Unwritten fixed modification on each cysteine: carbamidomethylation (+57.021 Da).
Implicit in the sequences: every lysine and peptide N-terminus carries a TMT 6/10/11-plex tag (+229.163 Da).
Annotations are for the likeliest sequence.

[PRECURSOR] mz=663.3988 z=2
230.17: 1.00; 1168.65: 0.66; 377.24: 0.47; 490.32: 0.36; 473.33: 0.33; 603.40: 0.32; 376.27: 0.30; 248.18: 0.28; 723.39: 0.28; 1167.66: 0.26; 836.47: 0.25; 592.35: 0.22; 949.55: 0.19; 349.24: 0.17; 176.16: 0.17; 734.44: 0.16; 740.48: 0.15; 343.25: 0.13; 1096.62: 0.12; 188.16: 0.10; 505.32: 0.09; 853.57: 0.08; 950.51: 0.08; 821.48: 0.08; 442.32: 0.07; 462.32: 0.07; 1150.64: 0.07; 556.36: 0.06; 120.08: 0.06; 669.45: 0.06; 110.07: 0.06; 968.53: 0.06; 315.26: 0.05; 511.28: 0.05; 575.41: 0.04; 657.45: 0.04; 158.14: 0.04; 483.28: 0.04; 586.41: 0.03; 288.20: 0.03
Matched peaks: 376.27 -> y_1 | 505.32 -> y_2 | 592.35 -> y_3 | 723.39 -> y_4 | 836.47 -> y_5 | 949.55 -> y_6 | 377.24 -> b_1 | 490.32 -> b_2 | 603.40 -> b_3 | 734.44 -> b_4 | 821.48 -> b_5 | 950.51 -> b_6 | 349.24 -> a_1 | 462.32 -> a_2 | 575.41 -> a_3 | 120.08 -> F immonium | 230.17 -> cleaved tag
Peptide: FLLMSEK (firm)
Chemical formula: C56[13C]8H106N10[15N]2O15S
Intensity explained: 59%
Bond coverage: 6 of 6
Organism: Nematostella vectensis
Residues whose order the peaks leave open: none

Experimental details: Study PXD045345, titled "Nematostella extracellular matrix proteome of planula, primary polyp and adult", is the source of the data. Material from Nematostella vectensis was analysed. Conditions of this sample: material: decellularized mesoglea (extracellular matrix). Digestion was done with trypsin. For these measurements the instrument was Q Exactive.